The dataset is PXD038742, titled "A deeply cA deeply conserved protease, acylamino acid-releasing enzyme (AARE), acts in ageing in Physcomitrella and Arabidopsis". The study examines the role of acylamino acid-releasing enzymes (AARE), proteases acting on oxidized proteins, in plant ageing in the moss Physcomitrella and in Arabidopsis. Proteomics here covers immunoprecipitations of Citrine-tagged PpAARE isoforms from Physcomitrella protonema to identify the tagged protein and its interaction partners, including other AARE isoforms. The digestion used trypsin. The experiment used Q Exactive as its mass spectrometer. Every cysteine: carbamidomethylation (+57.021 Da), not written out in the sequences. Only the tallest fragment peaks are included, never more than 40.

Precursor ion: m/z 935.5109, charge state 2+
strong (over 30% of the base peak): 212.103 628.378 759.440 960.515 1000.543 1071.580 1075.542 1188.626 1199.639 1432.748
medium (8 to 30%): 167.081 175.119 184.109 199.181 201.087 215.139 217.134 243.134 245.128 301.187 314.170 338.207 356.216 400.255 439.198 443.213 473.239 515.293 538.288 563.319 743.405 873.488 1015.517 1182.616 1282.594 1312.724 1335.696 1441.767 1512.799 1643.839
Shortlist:
1) IIPNPFIDSNPVYVGPK - 99%
Molecular formula: C89H136N20O24; Monoisotopic mass: 1869.0036 Da; Matched intensity: 55%; Bonds covered: 11 of 16; Protein match: Fe2OG dioxygenase domain-containing protein (LOC112293566, A0A2K1J6J3); Stretches of unproven order: P3-N4, P11-V12, G15-K17
Matched peaks: 184.109 = internal PN-CO, 199.181 = a2, 212.103 = internal PN, 217.134 = internal PF-CO, 245.128 = internal PF, 301.187 = y3, 400.255 = y4, 473.239 = internal PFID, 563.319 = y5, 759.440 = y7, 873.488 = y8, 960.515 = y9, 1075.542 = y10, 1188.626 = y11, 1335.696 = y12, 1432.748 = y13, 1643.839 = y15